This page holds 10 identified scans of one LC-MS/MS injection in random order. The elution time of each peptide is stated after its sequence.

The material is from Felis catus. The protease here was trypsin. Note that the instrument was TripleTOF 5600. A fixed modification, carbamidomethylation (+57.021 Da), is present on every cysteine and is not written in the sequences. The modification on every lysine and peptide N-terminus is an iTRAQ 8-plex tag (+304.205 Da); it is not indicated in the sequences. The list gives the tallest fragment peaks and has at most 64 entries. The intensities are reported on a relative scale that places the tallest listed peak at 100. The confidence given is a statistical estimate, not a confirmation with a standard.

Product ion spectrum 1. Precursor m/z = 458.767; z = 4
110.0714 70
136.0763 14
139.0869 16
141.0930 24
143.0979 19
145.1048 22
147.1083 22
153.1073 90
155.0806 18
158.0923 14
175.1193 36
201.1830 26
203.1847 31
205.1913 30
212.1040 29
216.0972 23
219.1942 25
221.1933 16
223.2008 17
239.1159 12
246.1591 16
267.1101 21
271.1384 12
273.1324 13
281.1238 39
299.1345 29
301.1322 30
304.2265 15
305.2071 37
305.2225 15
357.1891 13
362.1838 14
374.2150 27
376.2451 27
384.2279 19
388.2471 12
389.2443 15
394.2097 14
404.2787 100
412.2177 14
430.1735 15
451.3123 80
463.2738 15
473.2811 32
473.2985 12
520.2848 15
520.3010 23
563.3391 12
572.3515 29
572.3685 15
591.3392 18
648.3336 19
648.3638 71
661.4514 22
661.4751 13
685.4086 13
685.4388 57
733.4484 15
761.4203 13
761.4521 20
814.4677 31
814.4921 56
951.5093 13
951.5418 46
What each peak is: 175.12: y1 +R; 246.16: y2 +A; 374.22: y3 +Q; 473.28: y4 +V; 572.35: y5 +V; 685.44: y6 +L; 814.47: y7 +E; 951.54: y8 +H; 404.28: b1 +V; 158.09: y1-NH3; 357.19: y3-NH3; 572.37: b3-H2O; 430.17: int(YHE); 110.07: imm. H; 136.08: imm. Y
Assignment: VVSQYHELVVQAR - 90%
RT: 31.3 min

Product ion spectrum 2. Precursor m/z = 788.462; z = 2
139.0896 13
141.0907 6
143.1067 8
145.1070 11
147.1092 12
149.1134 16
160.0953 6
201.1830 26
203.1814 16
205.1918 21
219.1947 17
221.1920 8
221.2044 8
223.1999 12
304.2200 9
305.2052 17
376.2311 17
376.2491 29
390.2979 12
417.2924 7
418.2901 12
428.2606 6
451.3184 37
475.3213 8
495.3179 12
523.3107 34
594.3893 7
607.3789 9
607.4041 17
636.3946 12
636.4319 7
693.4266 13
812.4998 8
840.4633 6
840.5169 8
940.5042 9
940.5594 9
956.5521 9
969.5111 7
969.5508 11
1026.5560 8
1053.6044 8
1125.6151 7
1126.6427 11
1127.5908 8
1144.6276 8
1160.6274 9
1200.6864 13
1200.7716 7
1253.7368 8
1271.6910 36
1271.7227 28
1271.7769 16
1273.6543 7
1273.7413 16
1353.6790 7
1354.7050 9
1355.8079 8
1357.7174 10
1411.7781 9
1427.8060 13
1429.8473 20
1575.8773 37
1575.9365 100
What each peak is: 451.32: y1 +K; 607.40: y3 +GV; 1053.60: y7; 1200.69: y8 +F; 376.25: b1 +A; 523.31: b2 +F; 636.39: b3 +I; 693.43: b4 +G; 969.55: b6 +FE; 1026.56: b7 +G; 1125.62: b8 +V; 495.32: a2; 1575.94: prec
Assignment: AFIGFEGVK - 99%
RT: 36.4 min

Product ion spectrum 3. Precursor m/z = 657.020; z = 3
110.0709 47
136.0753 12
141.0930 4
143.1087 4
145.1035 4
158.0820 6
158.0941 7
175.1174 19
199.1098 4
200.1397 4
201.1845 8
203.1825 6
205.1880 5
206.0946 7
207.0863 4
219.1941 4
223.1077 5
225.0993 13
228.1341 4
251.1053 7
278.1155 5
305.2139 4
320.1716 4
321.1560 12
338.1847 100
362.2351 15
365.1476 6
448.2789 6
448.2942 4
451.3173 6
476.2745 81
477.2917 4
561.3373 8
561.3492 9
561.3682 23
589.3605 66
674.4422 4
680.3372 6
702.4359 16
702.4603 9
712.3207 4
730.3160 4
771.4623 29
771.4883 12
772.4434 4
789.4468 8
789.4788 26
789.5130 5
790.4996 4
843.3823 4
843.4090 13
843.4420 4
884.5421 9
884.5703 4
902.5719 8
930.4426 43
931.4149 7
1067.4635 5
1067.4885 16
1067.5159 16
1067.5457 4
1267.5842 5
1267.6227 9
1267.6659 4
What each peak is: 175.12: y1 +R; 338.18: y2 +Y; 680.34: y5 +NLD; 843.41: y6 +Y; 930.44: y7 +S; 1067.49: y8 +H; 1267.62: y10 +SI; 362.24: b1 +G; 476.27: b2 +N; 589.36: b3 +L; 702.44: b4 +I; 789.48: b5 +S; 902.57: b6 +I; 158.09: y1-NH3; 320.17: y2-H2O; 321.16: y2-NH3; 771.46: b5-H2O; 772.44: b5-NH3; 884.54: b6-H2O; 448.28: a2; 561.37: a3; 200.14: int(NL-CO); 207.09: int(HS-H2O); 223.11: int(SY-CO); 225.10: int(HS); 228.13: int(NL); 251.11: int(SY); 278.12: int(YN); 365.15: int(SYN); 110.07: imm. H; 136.08: imm. Y; 305.21: intact tag
Assignment: GNLISIHSYNLDYR - 99%
RT: 34.1 min

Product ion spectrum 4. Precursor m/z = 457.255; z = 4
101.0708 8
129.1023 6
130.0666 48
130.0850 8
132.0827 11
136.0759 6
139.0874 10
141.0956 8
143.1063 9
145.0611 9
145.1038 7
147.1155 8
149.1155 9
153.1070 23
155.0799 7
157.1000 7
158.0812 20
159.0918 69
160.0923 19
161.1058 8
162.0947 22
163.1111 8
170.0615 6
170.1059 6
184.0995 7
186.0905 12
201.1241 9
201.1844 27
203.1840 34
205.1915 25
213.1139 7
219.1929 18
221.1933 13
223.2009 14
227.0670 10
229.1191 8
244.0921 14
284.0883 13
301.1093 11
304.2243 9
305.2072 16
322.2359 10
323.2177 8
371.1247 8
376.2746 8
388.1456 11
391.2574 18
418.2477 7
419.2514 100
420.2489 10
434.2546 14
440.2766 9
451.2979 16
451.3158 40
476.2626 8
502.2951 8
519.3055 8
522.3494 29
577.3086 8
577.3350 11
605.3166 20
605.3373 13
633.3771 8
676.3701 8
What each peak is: 451.32: y1 +K; 522.35: y2 +A; 419.25: b1 +N; 605.34: b2 +W; 676.37: b3 +A; 633.38: y3-NH3; 391.26: a1; 577.34: a2; 388.15: int(SGQD); 101.07: imm. Q; 159.09: imm. W
Assignment: NWASGQDLQAK - 99%
RT: 25.4 min

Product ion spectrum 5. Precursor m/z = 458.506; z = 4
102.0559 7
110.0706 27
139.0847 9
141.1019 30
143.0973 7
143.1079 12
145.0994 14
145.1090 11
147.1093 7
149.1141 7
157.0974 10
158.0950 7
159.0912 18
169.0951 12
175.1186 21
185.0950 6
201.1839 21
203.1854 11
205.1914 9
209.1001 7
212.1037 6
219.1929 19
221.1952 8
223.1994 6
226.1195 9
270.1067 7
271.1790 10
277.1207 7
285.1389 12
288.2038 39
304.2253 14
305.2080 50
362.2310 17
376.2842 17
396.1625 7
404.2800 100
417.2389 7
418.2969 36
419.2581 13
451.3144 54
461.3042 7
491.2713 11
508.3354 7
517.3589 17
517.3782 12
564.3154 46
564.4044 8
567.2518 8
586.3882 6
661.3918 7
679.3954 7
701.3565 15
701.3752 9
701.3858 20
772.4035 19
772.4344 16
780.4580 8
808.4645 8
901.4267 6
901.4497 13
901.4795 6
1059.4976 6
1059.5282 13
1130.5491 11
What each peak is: 175.12: y1 +R; 288.20: y2 +L; 417.24: y3 +E; 564.32: y4 +F; 701.38: y5 +H; 772.40: y6 +A; 901.45: y7 +E; 1059.53: y9 +GT; 1130.55: y10 +A; 404.28: b1 +V; 517.36: b2 +L; 158.10: y1-NH3; 271.18: y2-NH3; 586.39: b3-H2O; 376.28: a1; 226.12: int(PAG); 102.06: imm. E; 110.07: imm. H
Assignment: VLSPAGTEAHFELR - 99%
RT: 33.1 min

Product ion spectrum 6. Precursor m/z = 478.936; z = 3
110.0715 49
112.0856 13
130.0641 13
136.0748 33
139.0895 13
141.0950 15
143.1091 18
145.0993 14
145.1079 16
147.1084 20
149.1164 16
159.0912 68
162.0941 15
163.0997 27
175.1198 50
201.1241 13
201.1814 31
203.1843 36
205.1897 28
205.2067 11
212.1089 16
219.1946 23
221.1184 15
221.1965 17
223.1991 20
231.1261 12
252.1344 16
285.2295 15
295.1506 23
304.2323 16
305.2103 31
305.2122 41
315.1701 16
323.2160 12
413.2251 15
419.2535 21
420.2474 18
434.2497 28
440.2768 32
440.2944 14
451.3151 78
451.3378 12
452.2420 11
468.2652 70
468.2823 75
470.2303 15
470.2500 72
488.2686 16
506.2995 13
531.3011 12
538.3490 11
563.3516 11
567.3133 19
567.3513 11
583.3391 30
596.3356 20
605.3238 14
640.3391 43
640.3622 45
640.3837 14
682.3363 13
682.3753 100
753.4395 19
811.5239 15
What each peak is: 175.12: y1 +R; 413.23: y3 +TH; 470.25: y4 +G; 583.34: y5 +L; 640.36: y6 +G; 753.44: y7 +L; 468.28: b1 +Y; 567.35: b2 +V; 682.38: b3 +D; 295.15: y2-NH3; 452.24: y4-H2O; 440.28: a1; 110.07: imm. H; 136.07: imm. Y; 305.21: intact tag
Assignment: YVDLGLGTHR - 99%
RT: 29.5 min

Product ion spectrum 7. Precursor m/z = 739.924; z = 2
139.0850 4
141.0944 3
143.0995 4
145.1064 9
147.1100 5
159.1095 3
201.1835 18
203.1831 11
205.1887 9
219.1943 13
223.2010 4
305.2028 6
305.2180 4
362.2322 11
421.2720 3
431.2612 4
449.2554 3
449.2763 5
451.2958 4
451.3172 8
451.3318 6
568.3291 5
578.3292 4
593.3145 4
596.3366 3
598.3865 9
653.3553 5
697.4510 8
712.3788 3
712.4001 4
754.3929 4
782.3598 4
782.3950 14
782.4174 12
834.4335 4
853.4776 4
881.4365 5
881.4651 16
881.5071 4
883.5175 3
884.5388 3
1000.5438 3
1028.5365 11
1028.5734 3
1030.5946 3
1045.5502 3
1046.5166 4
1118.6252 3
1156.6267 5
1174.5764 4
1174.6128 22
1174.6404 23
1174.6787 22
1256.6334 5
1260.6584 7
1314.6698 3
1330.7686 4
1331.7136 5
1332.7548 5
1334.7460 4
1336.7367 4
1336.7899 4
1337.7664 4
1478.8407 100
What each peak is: 451.32: y1 +K; 598.39: y2 +F; 697.45: y3 +V; 883.52: y5 +GE; 1030.59: y6 +F; 362.23: b1 +G; 596.34: b3 +SF; 653.36: b4 +G; 782.40: b5 +E; 881.47: b6 +V; 1028.54: b7 +F; 431.26: b2-H2O; 578.33: b3-H2O; 421.27: a2; 568.33: a3; 1000.54: a7; 1478.84: prec
Assignment: GSFGEVFK - 99%
RT: 31.7 min

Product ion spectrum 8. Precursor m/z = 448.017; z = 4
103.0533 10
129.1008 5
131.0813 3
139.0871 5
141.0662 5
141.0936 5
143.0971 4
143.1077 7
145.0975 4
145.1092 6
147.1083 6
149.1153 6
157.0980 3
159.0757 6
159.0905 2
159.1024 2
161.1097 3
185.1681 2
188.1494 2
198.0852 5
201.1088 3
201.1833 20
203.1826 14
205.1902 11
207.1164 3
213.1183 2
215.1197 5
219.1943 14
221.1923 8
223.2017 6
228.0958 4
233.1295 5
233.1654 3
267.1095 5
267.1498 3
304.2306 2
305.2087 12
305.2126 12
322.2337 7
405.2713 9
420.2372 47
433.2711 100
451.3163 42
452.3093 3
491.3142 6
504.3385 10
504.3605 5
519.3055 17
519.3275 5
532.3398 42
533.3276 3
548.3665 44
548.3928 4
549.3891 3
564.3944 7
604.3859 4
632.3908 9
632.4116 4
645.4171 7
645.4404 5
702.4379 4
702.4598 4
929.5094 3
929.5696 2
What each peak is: 451.32: y1 +K; 548.37: y2 +P; 433.27: b1 +Q; 532.34: b2 +V; 645.42: b3 +I; 702.44: b4 +G; 405.27: a1; 504.34: a2; 131.08: int(GT-CO); 141.07: int(GT-H2O); 159.08: int(GT); 305.21: intact tag
Assignment: QVIGTGSFFPK - 99%
RT: 35.4 min

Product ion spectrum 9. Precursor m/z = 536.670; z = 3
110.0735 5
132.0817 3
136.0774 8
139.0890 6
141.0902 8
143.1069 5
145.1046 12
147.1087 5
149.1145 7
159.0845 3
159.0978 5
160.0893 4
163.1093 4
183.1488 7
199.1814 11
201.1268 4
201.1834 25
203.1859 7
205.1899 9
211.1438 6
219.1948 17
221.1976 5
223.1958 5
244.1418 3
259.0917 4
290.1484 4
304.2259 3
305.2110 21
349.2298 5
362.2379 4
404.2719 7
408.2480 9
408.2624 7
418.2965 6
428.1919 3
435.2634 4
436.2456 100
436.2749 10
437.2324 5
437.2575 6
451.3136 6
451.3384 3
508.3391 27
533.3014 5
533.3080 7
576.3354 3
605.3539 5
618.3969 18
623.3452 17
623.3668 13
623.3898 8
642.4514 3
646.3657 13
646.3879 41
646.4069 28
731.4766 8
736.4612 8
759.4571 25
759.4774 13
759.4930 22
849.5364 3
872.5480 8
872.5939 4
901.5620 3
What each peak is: 451.31: y1 +K; 508.34: y2 +G; 623.37: y3 +D; 736.46: y4 +I; 849.54: y5 +L; 436.25: b1 +M; 533.31: b2 +P; 646.39: b3 +L; 759.48: b4 +L; 872.55: b5 +L; 605.35: y3-H2O; 408.26: a1; 618.40: a3; 731.48: a4; 305.21: intact tag
Assignment: MPLLLIDGK - 99%
RT: 45.3 min

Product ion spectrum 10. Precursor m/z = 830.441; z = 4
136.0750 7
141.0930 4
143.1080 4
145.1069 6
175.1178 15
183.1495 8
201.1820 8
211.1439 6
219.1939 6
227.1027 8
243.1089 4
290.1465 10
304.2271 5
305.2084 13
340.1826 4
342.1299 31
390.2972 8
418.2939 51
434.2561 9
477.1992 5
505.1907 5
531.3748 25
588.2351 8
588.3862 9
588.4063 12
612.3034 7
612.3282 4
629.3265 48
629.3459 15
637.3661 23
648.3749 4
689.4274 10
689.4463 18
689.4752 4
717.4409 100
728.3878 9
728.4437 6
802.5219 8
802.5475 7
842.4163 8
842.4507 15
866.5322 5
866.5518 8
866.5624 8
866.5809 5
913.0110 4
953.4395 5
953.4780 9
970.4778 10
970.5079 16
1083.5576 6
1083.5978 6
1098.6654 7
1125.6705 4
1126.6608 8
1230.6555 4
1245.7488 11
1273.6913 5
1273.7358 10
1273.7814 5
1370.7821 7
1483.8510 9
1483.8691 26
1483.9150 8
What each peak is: 175.12: y1 +R; 290.15: y2 +D; 629.33: y5 +PLE; 728.39: y6 +V; 842.45: y7 +N; 970.51: y8 +Q; 1083.60: y9 +I; 1230.66: y10 +F; 434.26: b1 +E; 866.55: b2 +K; 1126.66: b4 +PY; 1273.74: b5 +F; 637.37: b5^2; 1370.78: b6 +P; 1483.87: b7 +I; 913.01: b10^2 +PED; 612.30: y5-NH3; 953.48: y8-NH3; 1245.75: a5; 342.13: int(PED); 505.19: int(PEDY); 136.08: imm. Y
Assignment: EKPYFPIPEDYTFIQNVPLEDR - 99%
RT: 46.9 min